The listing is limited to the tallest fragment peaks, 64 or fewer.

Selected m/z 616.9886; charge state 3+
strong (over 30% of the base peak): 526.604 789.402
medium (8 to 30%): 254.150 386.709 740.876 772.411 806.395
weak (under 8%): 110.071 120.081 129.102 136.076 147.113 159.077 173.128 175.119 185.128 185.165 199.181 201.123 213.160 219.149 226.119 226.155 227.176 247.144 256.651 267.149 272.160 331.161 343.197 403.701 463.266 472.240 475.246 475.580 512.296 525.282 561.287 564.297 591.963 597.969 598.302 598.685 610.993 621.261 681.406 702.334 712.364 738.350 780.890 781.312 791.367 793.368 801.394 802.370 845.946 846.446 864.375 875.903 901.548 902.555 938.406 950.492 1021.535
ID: ASIPGPPRWDPYHLSR (0.90)
Formula: C85H125N25O22 | Share of listed intensity explained: 67% | Bonds covered: 7 of 15 | Order taken from the database: A1-S2, P6-D10, P11-Y12, H13-S15
Peak labels: {"175.119": "y1", "512.296": "y4", "256.651": "y4++", "772.411": "y6", "386.709": "y6++", "712.364": "y11++", "740.876": "y12++", "789.402": "y13++", "526.604": "y13+++", "845.946": "y14++", "564.297": "y14+++", "159.077": "b2", "272.160": "b3", "780.890": "y13-NH3++", "254.150": "b3-H2O", "173.128": "internal SI-CO", "201.123": "internal SI", "598.302": "internal PYHLS", "110.071": "immonium H", "136.076": "immonium Y", "846.446": "y14++ M+1"}

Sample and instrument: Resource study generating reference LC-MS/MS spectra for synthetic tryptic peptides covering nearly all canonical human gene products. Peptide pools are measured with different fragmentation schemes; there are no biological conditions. Experimental condition: run type: standard. Which fragmentation method? HCD. Source: synthetic peptides.